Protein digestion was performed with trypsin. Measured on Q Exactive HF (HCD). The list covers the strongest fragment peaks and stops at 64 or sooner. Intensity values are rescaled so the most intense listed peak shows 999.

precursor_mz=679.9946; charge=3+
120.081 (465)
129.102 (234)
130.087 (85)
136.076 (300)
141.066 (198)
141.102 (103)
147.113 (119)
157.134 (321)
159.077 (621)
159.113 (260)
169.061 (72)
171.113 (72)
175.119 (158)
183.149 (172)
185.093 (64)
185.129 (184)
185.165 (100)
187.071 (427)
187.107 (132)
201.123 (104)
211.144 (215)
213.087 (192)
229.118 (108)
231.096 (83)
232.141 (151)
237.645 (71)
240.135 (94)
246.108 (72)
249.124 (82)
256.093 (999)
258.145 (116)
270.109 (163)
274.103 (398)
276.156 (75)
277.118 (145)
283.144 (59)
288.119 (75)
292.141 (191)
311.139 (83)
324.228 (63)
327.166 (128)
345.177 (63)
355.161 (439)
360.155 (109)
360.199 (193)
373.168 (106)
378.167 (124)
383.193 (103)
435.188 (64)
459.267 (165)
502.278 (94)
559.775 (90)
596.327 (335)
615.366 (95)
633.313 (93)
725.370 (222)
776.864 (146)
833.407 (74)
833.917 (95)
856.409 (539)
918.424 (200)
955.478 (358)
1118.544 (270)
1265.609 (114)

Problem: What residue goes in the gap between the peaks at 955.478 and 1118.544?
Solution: The distance between the peaks is 163.066, which fits the residue mass of tyrosine (Y), 163.063.

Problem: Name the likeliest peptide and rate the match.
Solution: DASVIGTEFYVMEHVQGR, probability 0.99

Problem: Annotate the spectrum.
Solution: 256.093 (b3-H2O), 159.077 (a2), 856.409 (y7), 120.081 (immonium F), 355.161 (b4-H2O), 187.071 (b2), 274.103 (b3), 955.478 (y8), 596.327 (y5), 136.076 (immonium Y), 1118.544 (y9), 159.113 (internal SV-CO), 725.370 (y6), 360.199 (y3), 213.087 (internal TE-H2O), 459.267 (y4), 270.109 (internal GTE-H2O), 175.119 (y1), 232.141 (y2), 776.864 (y13(2+)), 277.118 (internal EF), 187.107 (internal SV), 378.167 (internal TEF), 258.145 (internal ASV), 1265.609 (y10), 360.155 (internal TEF-H2O), 373.168 (b4), 240.135 (internal ASV-H2O), 633.313 (y10(2+)), 559.775 (y9(2+)), 231.096 (internal TE), 311.139 (internal FY), 249.124 (internal EF-CO), 288.119 (internal GTE), 833.407 (y14(2+)), 246.108 (a3), 169.061 (b2-H2O), 171.113 (internal IG), 435.188 (internal GTEF), 345.177 (a4), 283.144 (internal FY-CO)

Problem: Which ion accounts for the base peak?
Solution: The peak at m/z 256.093 belongs to b3-H2O, i.e. the first 3 residues (DAS), charge 1+ after loss of water.

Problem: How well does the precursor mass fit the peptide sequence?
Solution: The m/z calculates to 679.9948, so the error is -0.3 ppm.

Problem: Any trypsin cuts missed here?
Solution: Zero.